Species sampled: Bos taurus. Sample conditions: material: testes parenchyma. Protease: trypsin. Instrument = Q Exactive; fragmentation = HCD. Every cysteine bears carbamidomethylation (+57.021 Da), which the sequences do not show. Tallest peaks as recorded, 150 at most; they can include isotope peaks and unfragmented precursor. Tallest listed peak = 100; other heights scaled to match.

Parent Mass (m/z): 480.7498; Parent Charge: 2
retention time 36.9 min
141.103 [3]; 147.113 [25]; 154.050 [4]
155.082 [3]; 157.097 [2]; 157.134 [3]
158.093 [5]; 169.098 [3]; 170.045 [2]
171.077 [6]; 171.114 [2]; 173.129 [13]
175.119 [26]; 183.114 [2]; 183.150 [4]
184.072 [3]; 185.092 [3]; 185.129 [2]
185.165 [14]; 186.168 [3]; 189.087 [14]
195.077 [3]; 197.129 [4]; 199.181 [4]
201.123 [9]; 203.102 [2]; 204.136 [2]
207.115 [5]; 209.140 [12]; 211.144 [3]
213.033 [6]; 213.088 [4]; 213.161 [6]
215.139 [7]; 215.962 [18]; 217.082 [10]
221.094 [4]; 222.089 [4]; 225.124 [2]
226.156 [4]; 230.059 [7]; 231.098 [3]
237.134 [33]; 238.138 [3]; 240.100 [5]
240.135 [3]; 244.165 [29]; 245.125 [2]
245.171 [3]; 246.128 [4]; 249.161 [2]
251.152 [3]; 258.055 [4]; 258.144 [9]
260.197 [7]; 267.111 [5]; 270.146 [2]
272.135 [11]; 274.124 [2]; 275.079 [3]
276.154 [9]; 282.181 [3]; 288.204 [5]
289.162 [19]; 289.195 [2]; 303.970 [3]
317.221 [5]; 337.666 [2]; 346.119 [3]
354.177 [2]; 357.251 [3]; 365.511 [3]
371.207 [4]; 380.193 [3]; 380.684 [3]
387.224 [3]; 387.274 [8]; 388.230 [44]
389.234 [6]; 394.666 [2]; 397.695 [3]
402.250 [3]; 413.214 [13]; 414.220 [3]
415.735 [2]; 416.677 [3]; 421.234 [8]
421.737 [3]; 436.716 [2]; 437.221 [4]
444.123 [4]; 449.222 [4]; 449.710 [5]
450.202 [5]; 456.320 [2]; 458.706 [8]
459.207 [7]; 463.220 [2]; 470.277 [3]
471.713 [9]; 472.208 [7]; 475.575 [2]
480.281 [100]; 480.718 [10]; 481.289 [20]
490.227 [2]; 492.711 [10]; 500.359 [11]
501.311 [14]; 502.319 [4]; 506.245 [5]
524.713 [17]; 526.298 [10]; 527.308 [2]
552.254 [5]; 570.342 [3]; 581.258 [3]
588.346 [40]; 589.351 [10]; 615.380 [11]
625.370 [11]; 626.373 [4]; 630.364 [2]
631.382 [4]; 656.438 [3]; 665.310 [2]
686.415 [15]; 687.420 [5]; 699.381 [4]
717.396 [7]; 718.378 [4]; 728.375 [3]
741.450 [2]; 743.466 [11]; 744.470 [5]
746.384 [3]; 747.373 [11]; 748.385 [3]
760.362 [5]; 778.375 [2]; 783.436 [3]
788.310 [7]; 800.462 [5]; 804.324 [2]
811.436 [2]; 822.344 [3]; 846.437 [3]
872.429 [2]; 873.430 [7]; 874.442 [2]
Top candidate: CNADIVIR [90%]
PTMs: only the fixed ones
Elemental formula: C39H69N13O13S
Theoretical neutral mass: 959.4859 Da
Mass error: -0.8 ppm
Intensity explained: 10%
Bond coverage: 7 of 7
Protein: Metalloproteinase inhibitor 2 (TIMP2, P16368)
Location: 39-46
Measured neutral mass: 959.485 Da
Cleavage: one end was not made by the enzyme
Residues whose order the peaks leave open: none
Ion assignments: 158.093 -> y1-NH3+, 175.119 -> y1+, 258.055 -> b2-NH3+, 275.079 -> b2+, 288.204 -> y2+, 346.119 -> b3+, 387.274 -> y3+, 444.123 -> b4-NH3+, 500.359 -> y4+, 615.380 -> y5+, 686.415 -> y6+, 687.420 -> y6+ isotope, 783.436 -> y7-NH3+, 800.462 -> y7+